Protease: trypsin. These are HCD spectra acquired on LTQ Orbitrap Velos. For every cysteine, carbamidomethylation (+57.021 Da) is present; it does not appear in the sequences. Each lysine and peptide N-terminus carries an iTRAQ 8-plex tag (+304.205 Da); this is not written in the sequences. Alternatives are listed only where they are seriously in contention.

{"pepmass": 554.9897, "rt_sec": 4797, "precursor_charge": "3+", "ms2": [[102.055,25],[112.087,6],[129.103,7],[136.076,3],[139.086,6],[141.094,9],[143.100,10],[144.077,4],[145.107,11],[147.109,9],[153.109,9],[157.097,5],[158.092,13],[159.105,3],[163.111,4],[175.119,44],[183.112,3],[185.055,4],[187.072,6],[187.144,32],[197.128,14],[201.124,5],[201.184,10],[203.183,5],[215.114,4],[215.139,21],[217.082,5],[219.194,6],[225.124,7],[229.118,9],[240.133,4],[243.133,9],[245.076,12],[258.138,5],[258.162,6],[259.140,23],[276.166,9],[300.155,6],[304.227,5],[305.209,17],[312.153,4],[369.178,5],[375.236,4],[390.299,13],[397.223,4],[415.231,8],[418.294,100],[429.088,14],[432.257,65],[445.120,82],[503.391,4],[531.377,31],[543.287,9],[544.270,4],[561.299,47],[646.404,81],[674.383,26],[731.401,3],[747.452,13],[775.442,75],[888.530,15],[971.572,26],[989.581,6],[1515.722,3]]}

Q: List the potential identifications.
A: LLDELTLEGVTR
Conf.: firm

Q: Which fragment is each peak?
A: 175.12 = y1; 276.17 = y2; 375.24 = y3; 432.26 = y4; 561.30 = y5; 674.38 = y6; 418.29 = b1; 531.38 = b2; 646.40 = b3; 775.44 = b4; 888.53 = b5; 989.58 = b6; 158.09 = y1-NH3; 259.14 = y2-NH3; 415.23 = y4-NH3; 543.29 = y5-H2O; 544.27 = y5-NH3; 971.57 = b6-H2O; 390.30 = a1; 503.39 = a2; 747.45 = a4; 129.10 = GV-CO internal; 157.10 = GV internal; 183.11 = VT-H2O internal; 187.07 = EG internal; 187.14 = LT-CO internal; 197.13 = LT-H2O internal; 201.12 = VT internal; 215.14 = LT internal; 217.08 = DE-CO internal; 225.12 = EL-H2O internal; 229.12 = LD internal; 243.13 = EL internal; 245.08 = DE internal; 300.16 = LEG internal; 102.06 = immonium E; 112.09 = immonium R-NH3; 305.21 = whole tag

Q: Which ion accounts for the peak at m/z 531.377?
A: The peak at m/z 531.377 is the ion b2, which here means the first 2 residues (LL), charge 1+.

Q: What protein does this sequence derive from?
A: NAD-dependent protein deacetylase sirtuin-2 (Sirt2, Q5RJQ4, Rattus norvegicus), residues 21 to 32.